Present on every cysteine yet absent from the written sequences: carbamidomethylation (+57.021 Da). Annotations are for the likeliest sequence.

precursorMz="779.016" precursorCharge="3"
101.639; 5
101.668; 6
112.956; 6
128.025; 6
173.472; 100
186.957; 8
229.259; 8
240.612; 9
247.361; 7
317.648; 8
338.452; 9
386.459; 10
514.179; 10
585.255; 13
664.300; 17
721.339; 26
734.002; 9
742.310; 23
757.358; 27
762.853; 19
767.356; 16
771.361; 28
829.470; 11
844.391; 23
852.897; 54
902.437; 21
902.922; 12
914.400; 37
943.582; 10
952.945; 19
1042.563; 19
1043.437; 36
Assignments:
514.18	b5-H2O
664.30	y12^2
742.31	y6
762.85	y14-NH3^2
771.36	y14^2
844.39	y15-NH3^2
852.90	y15^2
902.44	y16^2
914.40	y8
952.95	y17^2
1043.44	y9
Peptide candidates: {"EDGETVYTIGNLETADDAEHR": 0.90}
Modified residues: none
Molecular formula: C96H147N27O41
Species: Schizosaccharomyces japonicus
Measured neutral mass: 2334.026 Da
Stretches of unproven order: E1-E4, T8-I9, G10-L12, T14-A15, D16-R21

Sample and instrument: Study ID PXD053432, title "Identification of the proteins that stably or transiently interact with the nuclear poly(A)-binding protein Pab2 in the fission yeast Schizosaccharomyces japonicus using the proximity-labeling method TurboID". The sample analysed here came from Schizosaccharomyces japonicus. Sample details: material: vegetative cells; genotype: parental strain (untagged); treatment: no bait (parental control); extract: streptavidin enrichment of biotinylated proteins. Protease: trypsin. Mass spectrometer: Orbitrap Fusion. Fragmentation method: HCD.